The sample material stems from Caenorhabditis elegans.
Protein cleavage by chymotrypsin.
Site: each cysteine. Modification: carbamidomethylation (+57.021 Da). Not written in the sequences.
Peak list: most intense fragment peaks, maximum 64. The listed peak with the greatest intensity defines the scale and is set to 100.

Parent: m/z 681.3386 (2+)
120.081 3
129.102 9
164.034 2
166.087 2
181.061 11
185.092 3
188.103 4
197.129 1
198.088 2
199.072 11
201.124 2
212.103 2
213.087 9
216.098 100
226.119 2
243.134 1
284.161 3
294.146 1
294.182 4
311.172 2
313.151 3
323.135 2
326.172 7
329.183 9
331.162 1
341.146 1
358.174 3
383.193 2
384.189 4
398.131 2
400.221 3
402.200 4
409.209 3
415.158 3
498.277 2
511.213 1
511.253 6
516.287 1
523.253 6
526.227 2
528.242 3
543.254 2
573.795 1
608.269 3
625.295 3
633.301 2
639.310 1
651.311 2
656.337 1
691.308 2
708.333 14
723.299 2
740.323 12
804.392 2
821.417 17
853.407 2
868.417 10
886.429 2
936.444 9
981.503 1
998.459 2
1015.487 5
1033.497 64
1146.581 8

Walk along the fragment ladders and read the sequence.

The neutral mass calculated from the precursor m/z 681.3386 and charge 2+ is 1360.663 Da.

Reading the y ions from the C-terminus, with water plus a proton (19.018) as the start:
y1 166.087: +147.069 = F
y2 294.182: +128.095 = K
y3 409.209: +115.027 = D
y4 523.253: +114.044 = N
y5 651.311: +128.058 = Q
y6 708.333: +57.022 = G
y7 821.417: +113.084 = L/I
y8 936.444: +115.027 = D
y9 1033.497: +97.053 = P
y10 1146.581: +113.084 = L/I
Mass difference, last y ion to MH+: 215.09 = a gap that may be N + T, or Q + S (this step gives no order)

b fragments, read from the N-terminus, starting with one proton (1.007):
b2 216.098: +215.091 = a gap that may be N + T, or Q + S (this step gives no order)
b3 329.183: +113.085 = L/I

Reading, N- to C-terminus: [215.091 Da]LPDLGQNDKF (unresolved stretches are given as masses). Any L could be I.

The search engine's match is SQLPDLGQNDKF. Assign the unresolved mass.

215.091 Da is SQ, whose residues add up to 215.091.
Peptide mass: 1360.662 Da (calculated).

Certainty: almost certain, 99%
Fragment annotation: y1 (166.087) | y2 (294.182) | y3 (409.209) | y4 (523.253) | y5 (651.311) | y6 (708.333) | y7 (821.417) | y8 (936.444) | y9 (1033.497) | y10 (1146.581) | y10++ (573.795) | b2 (216.098) | b3 (329.183) | y5-H2O (633.301) | y6-NH3 (691.308) | y7-NH3 (804.392) | y9-H2O (1015.487) | b2-H2O (198.088) | b2-NH3 (199.072) | b3-H2O (311.172) | a2 (188.103) | PD-CO internal (185.092) | PD internal (213.087) | LPD internal (326.172) | NDK internal (358.174) | PDLG internal (383.193) | GQND internal (415.158) | PDLGQ internal (511.253) | PDLGQN internal (625.295) | imm F (120.081)